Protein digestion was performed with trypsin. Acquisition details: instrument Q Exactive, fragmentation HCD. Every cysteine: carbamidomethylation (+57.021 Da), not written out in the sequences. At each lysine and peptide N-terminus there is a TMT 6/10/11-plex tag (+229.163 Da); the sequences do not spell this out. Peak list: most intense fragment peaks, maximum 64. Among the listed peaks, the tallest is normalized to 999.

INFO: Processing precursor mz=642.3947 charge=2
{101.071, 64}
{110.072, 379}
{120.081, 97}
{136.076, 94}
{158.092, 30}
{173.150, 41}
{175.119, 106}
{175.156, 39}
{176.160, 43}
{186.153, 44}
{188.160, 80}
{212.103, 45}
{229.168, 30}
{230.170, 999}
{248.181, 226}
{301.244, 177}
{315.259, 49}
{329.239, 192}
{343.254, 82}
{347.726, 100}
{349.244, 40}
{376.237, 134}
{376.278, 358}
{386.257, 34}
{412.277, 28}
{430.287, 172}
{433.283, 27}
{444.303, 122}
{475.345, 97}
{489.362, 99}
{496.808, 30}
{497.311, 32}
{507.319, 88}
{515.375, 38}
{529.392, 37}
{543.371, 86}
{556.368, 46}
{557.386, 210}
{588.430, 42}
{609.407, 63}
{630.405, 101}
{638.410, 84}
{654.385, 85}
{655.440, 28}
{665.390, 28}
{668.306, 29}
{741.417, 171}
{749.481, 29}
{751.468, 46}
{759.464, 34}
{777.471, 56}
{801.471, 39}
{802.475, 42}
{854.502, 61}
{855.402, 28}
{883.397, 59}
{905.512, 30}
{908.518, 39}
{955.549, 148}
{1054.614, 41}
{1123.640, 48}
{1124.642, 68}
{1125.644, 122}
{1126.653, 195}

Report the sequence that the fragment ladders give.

Precursor: m/z 642.3947; charge: 2+; neutral mass: 1282.775 Da.

y series, read from the C-terminus, beginning at water plus a proton (19.018):
y1 376.278: +357.260 = K(+229.16)
y2 507.319: +131.041 = M
y3 654.385: +147.066 = F
y4 741.417: +87.032 = S
y5 854.502: +113.085 = L/I
y6 955.549: +101.047 = T
From the last y ion to the intact peptide (MH+): 328.23 = V with the terminal +229.16

The b series is read from the N-terminus and starts from a proton (1.007):
b1 329.239: +328.232 = V with the terminal +229.16
b2 430.287: +101.048 = T
b3 543.371: +113.084 = L/I
b4 630.405: +87.034 = S
b5 777.471: +147.066 = F
b6 908.518: +131.047 = M
From the end of the b ladder to the whole peptide (MH+, less water): 357.25 = K(+229.16)

Answer: the peptide is VTISFMK, with calculated mass 1282.772 Da. These steps cannot tell L from I.

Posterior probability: 0.99
Fragment assignments: 120.081: immonium F, 230.170: cleaved tag, 301.244: a(1), 329.239: b(1), 376.278: y(1), 412.277: b(2)-18, 430.287: b(2), 507.319: y(2), 515.375: a(3), 543.371: b(3), 630.405: b(4), 654.385: y(3), 741.417: y(4), 749.481: a(5), 759.464: b(5)-18, 777.471: b(5), 854.502: y(5), 908.518: b(6), 955.549: y(6)